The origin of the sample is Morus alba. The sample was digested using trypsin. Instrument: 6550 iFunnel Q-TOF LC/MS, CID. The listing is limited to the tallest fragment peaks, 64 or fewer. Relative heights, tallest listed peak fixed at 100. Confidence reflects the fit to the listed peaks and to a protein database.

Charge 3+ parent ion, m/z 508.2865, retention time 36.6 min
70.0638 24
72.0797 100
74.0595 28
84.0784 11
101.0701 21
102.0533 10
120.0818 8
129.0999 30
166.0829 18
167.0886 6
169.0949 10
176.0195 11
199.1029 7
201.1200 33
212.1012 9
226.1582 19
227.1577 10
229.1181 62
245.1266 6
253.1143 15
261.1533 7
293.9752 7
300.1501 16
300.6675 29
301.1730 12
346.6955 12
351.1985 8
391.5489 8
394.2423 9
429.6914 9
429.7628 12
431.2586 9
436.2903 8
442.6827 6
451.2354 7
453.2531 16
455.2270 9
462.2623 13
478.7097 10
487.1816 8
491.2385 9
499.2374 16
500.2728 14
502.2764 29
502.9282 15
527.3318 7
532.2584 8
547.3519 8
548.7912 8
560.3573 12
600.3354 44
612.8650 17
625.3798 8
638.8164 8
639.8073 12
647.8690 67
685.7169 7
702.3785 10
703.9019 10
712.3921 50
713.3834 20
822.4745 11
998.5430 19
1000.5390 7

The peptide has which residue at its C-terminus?
Lysine (K)

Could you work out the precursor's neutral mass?
1521.838 Da, which is the difference m/z − 1.00728 multiplied by 3.

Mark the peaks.
74.0595 y1^2+, 600.3354 y5, 300.6675 y5^2+, 351.1985 y6^2+, 998.5430 y9, 647.8690 y12^2+, 712.3921 y13^2+, 229.1181 b2, 300.1501 b3, 822.4745 b8, 462.2623 b9^2+, 453.2531 b9-H2O^2+, 201.1200 a2, 502.2764 precursor-H2O^3+, 169.0949 int AP, 394.2423 int APKP, 70.0638 imm. P, 72.0797 imm. V, 101.0701 imm. Q, 102.0533 imm. E

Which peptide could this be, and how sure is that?
VEAPKPSLTPEQVK (confidence 0.99)

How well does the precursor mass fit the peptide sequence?
The computed m/z is 508.2874; the error is therefore -1.7 ppm.

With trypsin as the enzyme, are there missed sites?
Missed cleavages: none.